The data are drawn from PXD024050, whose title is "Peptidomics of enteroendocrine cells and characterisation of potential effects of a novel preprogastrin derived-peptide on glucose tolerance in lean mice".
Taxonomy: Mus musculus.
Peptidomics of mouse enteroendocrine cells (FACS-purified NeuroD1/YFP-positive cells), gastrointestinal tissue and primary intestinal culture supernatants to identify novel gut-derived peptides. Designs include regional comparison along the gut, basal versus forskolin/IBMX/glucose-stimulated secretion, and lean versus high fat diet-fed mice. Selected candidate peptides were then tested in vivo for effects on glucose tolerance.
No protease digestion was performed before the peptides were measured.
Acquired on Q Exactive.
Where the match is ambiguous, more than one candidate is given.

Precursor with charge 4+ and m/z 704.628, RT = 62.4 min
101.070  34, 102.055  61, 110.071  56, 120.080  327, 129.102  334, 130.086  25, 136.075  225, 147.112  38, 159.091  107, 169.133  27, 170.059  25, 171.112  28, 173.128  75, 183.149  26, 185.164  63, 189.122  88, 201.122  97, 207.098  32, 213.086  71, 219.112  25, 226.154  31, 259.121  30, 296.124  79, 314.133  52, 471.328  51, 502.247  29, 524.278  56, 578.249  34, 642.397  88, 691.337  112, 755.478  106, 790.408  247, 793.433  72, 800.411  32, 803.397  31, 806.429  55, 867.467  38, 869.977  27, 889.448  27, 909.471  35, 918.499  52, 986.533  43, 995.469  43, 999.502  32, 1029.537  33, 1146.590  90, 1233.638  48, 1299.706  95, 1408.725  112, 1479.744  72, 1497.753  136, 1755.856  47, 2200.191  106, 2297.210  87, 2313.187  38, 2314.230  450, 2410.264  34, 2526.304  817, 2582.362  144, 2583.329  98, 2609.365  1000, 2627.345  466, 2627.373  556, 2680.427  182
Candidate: RYEEIVKEVSTYIKKIGYNPDTVA [very strong, 99%]
Modifications: none
Chemical formula: C128H203N31O40
Calculated monoisotopic mass: 2814.4804 Da
Matched intensity: 60%
Cleavages seen: 13 of 23
Observed mass: 2814.483 Da
Residues whose order the peaks leave open: R1-E4, V9-S10, T11-Y12, I13-K14, K15-Y18, P20-D21
Explained peaks:
y2 189.122
y5 502.247
b4 578.249
b5 691.337
b6 790.408
b7 918.499
b8^2 524.278
b10 1233.638
b12 1497.753
b14^2 869.977
b18 2200.191
b19 2314.230
b21 2526.304
b22 2627.373
b23^3 909.471
y2-18 171.112
b8-18 1029.537
b12-18 1479.744
b19-17 2297.210
b22-18 2609.365
internal TV-28 173.128
internal TV 201.122
internal PD 213.086
internal PDT-18 296.124
internal PDT 314.133
immonium E 102.055
immonium Y 136.075